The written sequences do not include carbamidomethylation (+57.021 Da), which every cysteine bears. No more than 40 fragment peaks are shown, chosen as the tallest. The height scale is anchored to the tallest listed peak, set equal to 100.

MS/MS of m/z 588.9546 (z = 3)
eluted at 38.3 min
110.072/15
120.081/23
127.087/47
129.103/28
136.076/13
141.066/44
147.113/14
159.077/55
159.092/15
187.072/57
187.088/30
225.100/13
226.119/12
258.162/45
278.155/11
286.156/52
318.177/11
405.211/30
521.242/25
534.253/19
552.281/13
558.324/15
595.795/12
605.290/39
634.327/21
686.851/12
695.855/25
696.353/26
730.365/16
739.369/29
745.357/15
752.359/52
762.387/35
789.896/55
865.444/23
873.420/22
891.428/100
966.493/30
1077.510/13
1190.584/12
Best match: GETSSLSHTLFAESGNK, 99%
PTMs: none
Precursor error: +5.3 ppm
Share of listed intensity explained: 54%
Bond coverage: 13 of 16
Protein's organism: Homo sapiens
Precursor neutral mass: 1763.842 Da
Order taken from the database: G1-E2, S5-L6, G15-N16
Peak assignments: imm H (110.072), imm F (120.081), y1-H2O+ (129.103), y1+ (147.113), a2+ (159.077), b2+ (187.072), SH internal (225.100), y3+ (318.177), y4+ (405.211), y5+ (534.253), y10++ (552.281), y11++ (595.795), y6+ (605.290), y13-H2O++ (686.851), y13++ (695.855), y13++ isotope (696.353), y14-H2O++ (730.365), y14++ (739.369), y7+ (752.359), y15++ (789.896), y8+ (865.444), y9+ (966.493), y11+ (1190.584)

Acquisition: Sample origin: Homo sapiens. Dissociation method: HCD.